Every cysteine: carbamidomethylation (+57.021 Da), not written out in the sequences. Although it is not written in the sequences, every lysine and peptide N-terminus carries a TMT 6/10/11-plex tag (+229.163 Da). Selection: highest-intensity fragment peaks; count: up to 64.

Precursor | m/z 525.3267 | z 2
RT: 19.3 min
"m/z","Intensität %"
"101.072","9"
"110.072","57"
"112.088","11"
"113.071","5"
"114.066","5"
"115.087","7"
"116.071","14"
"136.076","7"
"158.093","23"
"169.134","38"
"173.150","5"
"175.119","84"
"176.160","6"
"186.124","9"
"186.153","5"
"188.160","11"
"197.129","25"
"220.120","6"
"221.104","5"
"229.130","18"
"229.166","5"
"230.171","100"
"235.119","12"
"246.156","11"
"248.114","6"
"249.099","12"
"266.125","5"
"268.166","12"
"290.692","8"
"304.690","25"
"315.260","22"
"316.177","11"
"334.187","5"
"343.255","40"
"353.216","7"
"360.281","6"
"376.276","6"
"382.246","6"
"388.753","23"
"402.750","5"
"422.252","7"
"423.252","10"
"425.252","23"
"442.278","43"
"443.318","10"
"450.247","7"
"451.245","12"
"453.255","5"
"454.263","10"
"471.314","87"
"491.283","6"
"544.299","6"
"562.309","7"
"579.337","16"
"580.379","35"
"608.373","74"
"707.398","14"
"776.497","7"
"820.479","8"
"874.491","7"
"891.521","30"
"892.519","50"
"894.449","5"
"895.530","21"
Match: LQHPVAR
Est. probability: 99%
Elemental formula: C44[13C]4H81N14[15N]O11
Calculated monoisotopic mass: 1048.6345 Da
Precursor mass error: +4.2 ppm
Share of listed intensity explained: 67%
Backbone bonds with an ion: 6 of 6
Measured neutral mass: 1048.639 Da
Peak identities: 101.072 Q immonium, 110.072 H immonium, 112.088 R-NH3 immonium, 158.093 y1-NH3, 169.134 internal PV-CO, 175.119 y1, 197.129 internal PV, 229.130 y2-NH3, 230.171 whole tag, 235.119 internal HP, 246.156 y2, 266.125 internal QH, 268.166 internal PVA, 315.260 a1, 334.187 internal HPV, 343.255 b1, 353.216 b4++, 402.750 b5++, 425.252 y4-NH3, 442.278 y4, 443.318 a2, 471.314 b2, 562.309 y5-NH3, 579.337 y5, 580.379 a3, 608.373 b3, 707.398 y6

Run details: The sample comes from Mus musculus. Experimental condition: material: skeletal muscle. Protease for the digest: trypsin. For these measurements the instrument was Q Exactive HF.